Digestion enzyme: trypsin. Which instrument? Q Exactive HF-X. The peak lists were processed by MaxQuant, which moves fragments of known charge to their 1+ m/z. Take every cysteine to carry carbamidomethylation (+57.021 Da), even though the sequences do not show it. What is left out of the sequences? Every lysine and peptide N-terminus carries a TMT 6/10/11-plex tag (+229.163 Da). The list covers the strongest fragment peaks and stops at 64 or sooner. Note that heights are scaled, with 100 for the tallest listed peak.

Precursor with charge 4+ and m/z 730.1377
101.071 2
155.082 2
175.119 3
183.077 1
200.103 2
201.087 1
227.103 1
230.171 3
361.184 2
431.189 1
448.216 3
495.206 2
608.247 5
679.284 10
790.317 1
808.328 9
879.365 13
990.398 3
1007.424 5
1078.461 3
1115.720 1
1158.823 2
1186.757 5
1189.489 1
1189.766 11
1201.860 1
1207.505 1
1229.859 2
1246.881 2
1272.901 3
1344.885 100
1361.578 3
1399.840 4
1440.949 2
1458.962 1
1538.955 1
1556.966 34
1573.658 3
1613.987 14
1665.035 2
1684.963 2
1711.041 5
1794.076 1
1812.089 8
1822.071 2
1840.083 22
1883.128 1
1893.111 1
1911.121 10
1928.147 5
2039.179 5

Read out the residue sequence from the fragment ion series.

For the precursor at m/z 730.1377 in charge state 4+, the neutral mass is 2916.522 Da.

In the y series, reading runs from the C-terminus and begins at water plus a proton (19.018):
y1 175.119: +156.101 = R
y ion 361.184: +186.065 = possibly W, or A + D, or E + G
y ion 448.216: +87.032 = S
y ion 608.247: +160.031 = C(+57.02)
y ion 679.284: +71.037 = A
y ion 808.328: +129.044 = E
y ion 879.365: +71.037 = A
y ion 1007.424: +128.059 = Q
y ion 1078.461: +71.037 = A
y ion 1207.505: +129.044 = E
y ion 1361.578: +154.073 = possibly G + P
y ion 1573.658: +212.080 = possibly D + P
Spacing between the final y ion and MH+: 1343.87 = an unassigned stretch

b ladder from the N-terminus, baseline proton = 1.007:
b ion 1158.823: +1157.816 = an unassigned stretch
b ion 1229.859: +71.036 = A
b ion 1344.885: +115.026 = D
b ion 1556.966: +212.081 = possibly D + P
b ion 1613.987: +57.021 = G
b ion 1711.041: +97.054 = P
b ion 1840.083: +129.042 = E
b ion 1911.121: +71.038 = A
b ion 2039.179: +128.058 = Q

What the steps support is (1157.816 Da)AD(212.081 Da)GPEAQAEACS(186.065 Da)R; they leave the rest open.

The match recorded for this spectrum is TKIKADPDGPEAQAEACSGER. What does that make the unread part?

1157.816: [TMT6plex]-TK[TMT6plex]IK[TMT6plex], 1157.810 by calculation
212.081: PD, 212.080 by calculation
186.065: GE, 186.064 by calculation
Total: 2916.522 Da calculated, 2916.522 Da from the precursor.

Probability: 99%
Annotation:
Q immonium 101.071
int(GP) 155.082
y1 175.119
int(EA-H2O) 183.077
int(AQ) 200.103
int(EA) 201.087
int(PE) 227.103
intact tag 230.171
y3 361.184
y4-NH3 431.189
y4 448.216
y9-H2O^2+ 495.206
y5 608.247
y6 679.284
y7-H2O 790.317
y7 808.328
y8 879.365
y9-NH3 990.398
y9 1007.424
y10 1078.461
b4 1158.823
y11-H2O 1189.489
a5 1201.860
y11 1207.505
b5 1229.859
b6 1344.885
y13 1361.578
b8-H2O 1538.955
b8 1556.966
y15 1573.658
b9 1613.987
b10 1711.041
a11 1812.089
b11-H2O 1822.071
b11 1840.083
a12 1883.128
b12-H2O 1893.111
b12 1911.121
b13 2039.179